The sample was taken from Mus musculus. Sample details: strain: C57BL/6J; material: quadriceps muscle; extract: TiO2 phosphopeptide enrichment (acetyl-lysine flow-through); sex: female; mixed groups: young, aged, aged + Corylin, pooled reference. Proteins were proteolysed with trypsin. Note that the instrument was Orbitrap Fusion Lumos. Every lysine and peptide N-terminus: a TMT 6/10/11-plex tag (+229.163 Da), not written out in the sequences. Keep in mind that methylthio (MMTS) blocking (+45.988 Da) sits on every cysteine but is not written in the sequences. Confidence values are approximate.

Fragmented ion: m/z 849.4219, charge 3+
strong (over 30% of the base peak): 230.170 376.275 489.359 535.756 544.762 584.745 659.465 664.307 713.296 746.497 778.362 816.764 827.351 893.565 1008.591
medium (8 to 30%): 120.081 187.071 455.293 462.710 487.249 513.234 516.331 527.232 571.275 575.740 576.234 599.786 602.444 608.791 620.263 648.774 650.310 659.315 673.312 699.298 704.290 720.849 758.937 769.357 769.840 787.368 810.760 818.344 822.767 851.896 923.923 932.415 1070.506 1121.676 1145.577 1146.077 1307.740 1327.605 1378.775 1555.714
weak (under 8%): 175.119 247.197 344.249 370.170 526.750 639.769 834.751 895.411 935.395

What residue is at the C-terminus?
Lysine [K].

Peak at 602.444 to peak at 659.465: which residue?
Measured gap 57.021 versus residue mass 57.021: a match to glycine (G).

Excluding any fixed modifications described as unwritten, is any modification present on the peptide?
Yes, namely phosphorylation on S2.

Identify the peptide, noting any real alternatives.
RS[Phospho]GEGQEDAGELDFSGLLK (prob. 99%)

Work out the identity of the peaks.
mz,ion
376.275,y1
489.359,y2
602.444,y3
659.465,y4
746.497,y5
893.565,y6
1008.591,y7
1121.676,y8
1307.740,y10
1378.775,y11
370.170,b4(2+)
462.710,b6(2+)
527.232,b7(2+)
584.745,b8(2+)
620.263,b9(2+)
648.774,b10(2+)
713.296,b11(2+)
769.840,b12(2+)
827.351,b13(2+)
455.293,b2-H3PO4
1070.506,b8-H3PO4
535.756,b8-H3PO4(2+)
575.740,b8-H2O(2+)
576.234,b8-NH3(2+)
571.275,b9-H3PO4(2+)
599.786,b10-H3PO4(2+)
639.769,b10-H2O(2+)
1327.605,b11-H3PO4
664.307,b11-H3PO4(2+)
704.290,b11-H2O(2+)
720.849,b12-H3PO4(2+)
1555.714,b13-H3PO4
778.362,b13-H3PO4(2+)
818.344,b13-H2O(2+)
851.896,b14-H3PO4(2+)
895.411,b15-H3PO4(2+)
935.395,b15-H2O(2+)
923.923,b16-H3PO4(2+)
816.764,prec-H3PO4(3+)
187.071,int(GE)
120.081,imm. F
230.170,tag ion

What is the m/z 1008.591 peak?
That peak, m/z 1008.591, is y7: the last 7 residues (DFSGLLK), charge 1+.

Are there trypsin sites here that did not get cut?
1: after R1.